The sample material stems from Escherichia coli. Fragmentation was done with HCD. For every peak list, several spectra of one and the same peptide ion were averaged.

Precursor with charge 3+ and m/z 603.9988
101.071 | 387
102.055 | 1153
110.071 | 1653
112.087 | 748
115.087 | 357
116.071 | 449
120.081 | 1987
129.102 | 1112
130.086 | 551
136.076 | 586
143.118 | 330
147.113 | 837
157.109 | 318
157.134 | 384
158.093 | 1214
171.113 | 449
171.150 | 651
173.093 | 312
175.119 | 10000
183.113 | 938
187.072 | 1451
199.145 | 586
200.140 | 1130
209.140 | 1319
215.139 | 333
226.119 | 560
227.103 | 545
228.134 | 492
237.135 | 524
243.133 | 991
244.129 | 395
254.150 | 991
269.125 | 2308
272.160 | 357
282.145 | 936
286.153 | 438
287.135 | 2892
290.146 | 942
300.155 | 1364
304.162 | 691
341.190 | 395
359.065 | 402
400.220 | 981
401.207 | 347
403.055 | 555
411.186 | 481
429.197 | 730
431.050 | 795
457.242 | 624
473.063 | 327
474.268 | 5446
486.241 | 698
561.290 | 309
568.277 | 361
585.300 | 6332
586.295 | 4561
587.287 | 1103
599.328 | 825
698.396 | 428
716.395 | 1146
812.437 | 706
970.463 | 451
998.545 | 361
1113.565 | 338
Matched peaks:
101.071: a1
110.071: imm H
112.087: imm R-NH3
157.109: y1-H2O
158.093: y1-NH3
175.119: y1
200.140: a2
228.134: b2
254.150: int. VTA-H2O
272.160: int. VTA
341.190: y6-NH3 2+
400.220: int. SVNV
486.241: y4
599.328: y5
698.396: y6
812.437: b8
998.545: b10
1113.565: y10
Interpretation: QVVVVTADSVNVISHSR - confident
PTMs: none
Molecular formula: C77H132N24O26
Bonds covered: 8 of 16
Protein match: Pyridoxine/pyridoxal/pyridoxamine kinase (pdxK, P40191)
Protein positions: 207-223
Species: Escherichia coli
Order taken from the database: Q1-V2, V3-A7, S9-V10, S14-S16